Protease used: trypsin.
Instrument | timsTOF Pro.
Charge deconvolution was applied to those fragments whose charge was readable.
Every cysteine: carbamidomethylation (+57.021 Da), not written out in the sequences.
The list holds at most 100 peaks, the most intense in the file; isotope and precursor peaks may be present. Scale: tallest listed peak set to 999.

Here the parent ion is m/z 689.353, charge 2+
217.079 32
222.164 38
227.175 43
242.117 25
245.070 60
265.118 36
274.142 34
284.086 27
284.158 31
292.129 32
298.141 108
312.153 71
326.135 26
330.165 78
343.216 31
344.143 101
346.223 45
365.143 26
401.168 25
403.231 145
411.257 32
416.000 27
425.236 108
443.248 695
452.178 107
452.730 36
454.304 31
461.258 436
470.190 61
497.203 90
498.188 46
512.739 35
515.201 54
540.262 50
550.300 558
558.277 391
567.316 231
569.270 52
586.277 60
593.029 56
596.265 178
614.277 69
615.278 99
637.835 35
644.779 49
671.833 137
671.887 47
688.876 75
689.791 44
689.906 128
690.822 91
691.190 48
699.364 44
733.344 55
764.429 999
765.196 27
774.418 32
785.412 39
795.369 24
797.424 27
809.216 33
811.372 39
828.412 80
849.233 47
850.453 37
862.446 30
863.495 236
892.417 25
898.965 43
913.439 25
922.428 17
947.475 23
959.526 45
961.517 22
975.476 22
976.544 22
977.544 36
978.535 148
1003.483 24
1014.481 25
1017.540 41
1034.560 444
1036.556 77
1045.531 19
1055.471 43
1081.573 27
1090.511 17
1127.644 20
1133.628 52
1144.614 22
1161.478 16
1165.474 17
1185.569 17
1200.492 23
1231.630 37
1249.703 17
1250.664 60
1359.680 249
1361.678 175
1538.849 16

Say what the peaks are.
403.231 y3 +DIR
550.300 y4 +F
764.429 y5 +K[hydroxyisobutyryl]
863.495 y6 +V
977.544 y7 +N
1034.560 y8 +G
1133.628 y9 +V
567.316 y9++
344.143 b3 +EDV
401.168 b4 +G
515.201 b5 +N
614.277 b6 +V
828.412 b7 +K[hydroxyisobutyryl]
975.476 b8 +F
1090.511 b9 +D
959.526 y7-H2O
1017.540 y8-NH3
1231.630 y10-NH3
326.135 b3-H2O
497.203 b5-H2O
498.188 b5-NH3
596.265 b6-H2O
811.372 b7-NH3
1185.569 b10-H2O
217.079 a2

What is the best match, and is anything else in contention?
EDVGNVK[hydroxyisobutyryl]FDIR
Estimated confidence: very likely, 90%

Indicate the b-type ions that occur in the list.
b3, b4, b5, b6, b7, b8 and b9.

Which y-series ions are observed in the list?
y3, y4, y5, y6, y7, y8 and y9.

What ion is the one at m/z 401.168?
The identity of the m/z 401.168 peak is b4: the first 4 residues (EDVG), charge 1+.

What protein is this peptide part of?
Tubulin--tyrosine ligase-like protein 12 (Ttll12, Q3UDE2), residues 457 to 467.